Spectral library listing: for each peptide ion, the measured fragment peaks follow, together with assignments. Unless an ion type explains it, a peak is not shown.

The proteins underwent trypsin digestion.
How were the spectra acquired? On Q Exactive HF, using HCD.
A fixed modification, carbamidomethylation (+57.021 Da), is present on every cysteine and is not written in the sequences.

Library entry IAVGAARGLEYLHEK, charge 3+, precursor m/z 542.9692
102.055	21	E immonium
110.072	100	H immonium
129.102	67	y1-H2O+
130.087	11	y1-NH3+
136.076	63	Y immonium
147.113	21	y1+
157.133	66	a2+
185.128	66	b2+
228.134	7	internal-AVG
258.145	23	y2-H2O+
276.154	15	y2+
413.212	26	y3+
599.819	7	y10-NH3++
643.840	9	y11++
672.354	49	y12++
689.362	8	y5+
721.890	49	y13++
757.410	40	y14++
1101.604	13	b11+
Match confidence: secure, 99%

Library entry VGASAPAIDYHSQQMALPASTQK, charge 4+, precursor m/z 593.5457
101.071	38	Q immonium
104.053	25	M immonium
110.071	33	H immonium
129.066	10	internal-GA
129.102	27	a2+
130.087	8	y1-NH3+
136.075	46	Y immonium
141.102	13	internal-AP-CO
147.113	13	y1+
157.097	17	b2+
157.134	21	internal-AI-CO
169.096	18	internal-AP
185.128	16	internal-AI
228.134	10	b3+
230.114	8	internal-TQ
240.135	8	internal-APA
258.145	8	y2-NH3+
275.171	7	y2+
287.134	18	internal-GASA
297.154	21	b4-H2O+
315.165	8	b4+
316.173	44	y6++
358.208	13	y3-H2O+
368.192	8	b5-H2O+
376.220	8	y3+
386.203	16	b5+
463.253	13	y4+
534.286	17	y5+
613.336	11	y6-H2O+
631.339	100	y6+
713.341	10	b14++
Match confidence: secure, 99%

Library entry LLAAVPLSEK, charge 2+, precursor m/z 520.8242
129.103	27	y1-H2O+
147.113	9	y1+
199.181	94	a2+
227.176	43	b2+
242.151	6	internal-AAV
298.177	7	internal-PLS
298.213	11	b3+
363.188	22	y3+
427.220	11	internal-PLSE
555.316	10	y5-H2O+
573.326	100	y5+
672.397	13	y6+
743.429	13	y7+
814.469	44	y8+
Match confidence: secure, 99%

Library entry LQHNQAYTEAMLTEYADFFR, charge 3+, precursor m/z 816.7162
101.071	9	Q immonium
102.055	13	E immonium
104.053	33	M immonium
110.072	23	H immonium
120.081	17	F immonium
136.076	74	Y immonium
158.092	7	y1-NH3+
175.119	66	y1+
197.128	12	internal-LT-H2O
203.103	12	internal-TE-CO
207.113	6	internal-AY-CO
213.087	7	internal-TE-H2O
215.140	17	internal-LT
217.136	9	internal-ML-CO
231.097	30	internal-TE
235.107	7	internal-AY
245.130	7	internal-ML
247.108	10	internal-YT-H2O
252.108	7	internal-HN
265.117	7	internal-YT
302.134	22	internal-TEA
305.160	8	y2-NH3+
322.187	16	y2+
350.133	9	internal-YAD
379.205	11	b3+
452.229	7	y3-NH3+
469.256	67	y3+
469.727	12	b8-H2O++
534.242	11	b9-H2O++
534.747	12	b9-H2O++ 13C
543.254	25	b9++
569.763	12	b10-H2O++
578.771	21	b10++
584.281	28	y4+
621.309	13	b5+
655.316	41	y5+
675.316	7	b6-NH3+
692.345	25	b6+
818.386	100	y6+
855.415	20	b7+
947.427	42	y7+
1048.472	79	y8+
1085.494	11	b9+
1156.536	27	b10+
1161.562	27	y9+
1287.573	10	b11+
1292.596	12	y10+
Match confidence: secure, 99%

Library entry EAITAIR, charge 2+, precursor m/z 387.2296
102.055	9	a1+
112.087	2	R-NH3 immonium
157.134	9	internal-AI-CO
158.093	6	y1-NH3+
173.092	25	a2+
175.119	40	y1+
183.077	13	b2-H2O+
185.129	5	internal-AI
187.144	5	internal-IT-CO
197.129	3	internal-IT-H2O
201.087	13	b2+
215.139	12	internal-IT
230.648	1	y4++
271.177	10	y2-NH3+
278.184	1	y5-H2O++
286.177	4	a3+
288.203	17	y2+
296.161	3	b3-H2O+
342.213	5	y3-NH3+
359.240	43	y3+
397.208	5	b4-H2O+
442.278	3	y4-H2O+
443.262	4	y4-NH3+
460.288	100	y4+
555.361	3	y5-H2O+
573.372	25	y5+
644.409	4	y6+
Match confidence: secure, 99%